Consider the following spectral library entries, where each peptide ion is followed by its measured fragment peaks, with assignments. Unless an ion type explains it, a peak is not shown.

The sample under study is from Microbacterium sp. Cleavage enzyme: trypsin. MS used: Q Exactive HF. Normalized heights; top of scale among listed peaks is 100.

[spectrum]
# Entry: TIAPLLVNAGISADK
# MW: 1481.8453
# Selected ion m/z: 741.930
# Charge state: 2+
1) 129.102 43 "y1-H2O"
2) 130.087 32 "y1-NH3"
3) 141.103 10 "internal-AP-CO"
4) 147.113 54 "y1"
5) 169.097 9 "internal-AP"
6) 183.149 56 "internal-PL-CO"
7) 187.144 100 "a2"
8) 211.144 40 "internal-PL"
9) 215.139 60 "b2"
10) 286.178 10 "b3"
11) 324.228 14 "internal-PLL"
12) 420.210 10 "y4"
13) 775.393 36 "y8"
14) 874.464 40 "y9"
15) 987.551 54 "y10"
16) 1100.632 11 "y11"
17) 1197.676 38 "y12"
18) 1268.731 10 "y13"
Conf.: high, 99%

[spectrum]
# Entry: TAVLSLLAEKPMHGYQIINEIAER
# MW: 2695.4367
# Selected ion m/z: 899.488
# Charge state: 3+
1) 185.128 5 "internal-LA"
2) 201.123 27 "internal-LS"
3) 272.161 100 "b3"
4) 284.198 6 "internal-AVL"
5) 296.196 18 "internal-LSL-H2O"
6) 314.171 8 "internal-LAE"
7) 314.208 16 "internal-LSL"
8) 355.197 19 "internal-EKP"
9) 375.201 6 "y3"
10) 385.244 18 "b4"
11) 454.266 38 "b5-H2O"
12) 472.276 20 "b5"
13) 488.283 9 "y4"
14) 567.348 20 "b6-H2O"
15) 585.362 6 "b6"
16) 731.368 19 "y6"
17) 844.460 34 "y7"
18) 957.535 22 "y8"
19) 1085.595 20 "y9"
20) 1248.657 11 "y10"
21) 1305.688 45 "y11"
22) 1442.748 11 "y12"
23) 1670.838 42 "y14"
Conf.: high, 98%

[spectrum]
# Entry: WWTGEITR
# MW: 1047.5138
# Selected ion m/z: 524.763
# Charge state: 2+
1) 86.097 26 "imm(L/I)"
2) 102.056 1 "imm(E)"
3) 112.088 2 "imm(R-NH3)"
4) 159.078 4 "internal-TG"
5) 159.092 90 "imm(W)"
6) 175.119 21 "y1"
7) 187.071 2 "internal-GE"
8) 215.139 2 "internal-IT"
9) 259.141 6 "y2-NH3"
10) 276.167 10 "y2"
11) 288.119 6 "internal-TGE"
12) 345.171 24 "a2"
13) 373.167 6 "b2"
14) 389.251 12 "y3"
15) 518.293 2 "y4"
16) 575.316 28 "y5"
17) 658.353 2 "y6-H2O"
18) 676.363 100 "y6"
19) 844.425 2 "y7-H2O"
20) 862.442 27 "y7"
Conf.: high, 99%